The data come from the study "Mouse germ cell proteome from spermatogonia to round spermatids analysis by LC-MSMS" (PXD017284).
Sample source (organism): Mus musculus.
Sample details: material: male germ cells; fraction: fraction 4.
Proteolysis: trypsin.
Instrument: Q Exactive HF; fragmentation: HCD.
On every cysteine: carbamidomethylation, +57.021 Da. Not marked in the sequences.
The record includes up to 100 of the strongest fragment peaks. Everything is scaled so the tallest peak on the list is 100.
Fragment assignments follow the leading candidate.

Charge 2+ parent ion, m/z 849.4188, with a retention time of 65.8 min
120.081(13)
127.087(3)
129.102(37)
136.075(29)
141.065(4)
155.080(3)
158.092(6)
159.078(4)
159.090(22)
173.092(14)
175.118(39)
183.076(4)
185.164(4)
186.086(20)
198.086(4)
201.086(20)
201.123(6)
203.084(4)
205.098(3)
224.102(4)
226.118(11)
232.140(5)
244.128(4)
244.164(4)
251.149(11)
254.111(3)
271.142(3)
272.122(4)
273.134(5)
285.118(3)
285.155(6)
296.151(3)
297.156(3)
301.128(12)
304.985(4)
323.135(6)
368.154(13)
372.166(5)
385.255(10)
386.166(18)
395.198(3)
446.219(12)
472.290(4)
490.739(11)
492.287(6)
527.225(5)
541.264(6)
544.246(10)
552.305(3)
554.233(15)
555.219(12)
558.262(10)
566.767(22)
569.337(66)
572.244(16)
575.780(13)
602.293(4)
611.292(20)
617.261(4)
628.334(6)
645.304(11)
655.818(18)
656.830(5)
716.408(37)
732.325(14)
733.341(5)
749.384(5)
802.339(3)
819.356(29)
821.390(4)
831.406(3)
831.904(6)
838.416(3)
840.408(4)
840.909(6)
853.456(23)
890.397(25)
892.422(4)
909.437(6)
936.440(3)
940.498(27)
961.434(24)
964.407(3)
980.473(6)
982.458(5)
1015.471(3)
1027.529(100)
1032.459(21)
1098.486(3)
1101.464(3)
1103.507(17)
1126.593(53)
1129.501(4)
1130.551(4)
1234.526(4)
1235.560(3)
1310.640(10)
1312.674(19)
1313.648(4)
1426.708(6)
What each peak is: y1 175.118 | y3 385.255 | y4 472.290 | y5 569.337 | y6 716.408 | y7 853.456 | y8 940.498 | y9 1027.529 | y10 1126.593 | y11 1312.674 | y12 1426.708 | y13²⁺ 749.384 | b2 201.086 | b3 272.122 | b4 386.166 | b5 572.244 | b10 1129.501 | y1-NH3 158.092 | y5-NH3 552.305 | b2-H2O 183.076 | b3-H2O 254.111 | b4-H2O 368.154 | b5-H2O 554.233 | b5-NH3 555.219 | a2 173.092 | a3 244.128 | a5 544.246 | parent-H2O²⁺ 840.408 | parent-NH3²⁺ 840.909 | int AN 186.086 | int NW-CO 273.134 | int NW 301.128 | int ANW 372.166 | Imm-F 120.081 | Imm-W 159.090
ID: EAANWVSSHFPSPIR
Match confidence: 99%
Formula: C77H112N22O22
Monoisotopic mass: 1696.8322 Da
Cleavages seen: 12 of 14
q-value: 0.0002
From protein: DNA polymerase delta catalytic subunit (Pold1, P52431)
Neutral mass: 1696.823 Da
Order taken from the database: E1-A2, P13-I14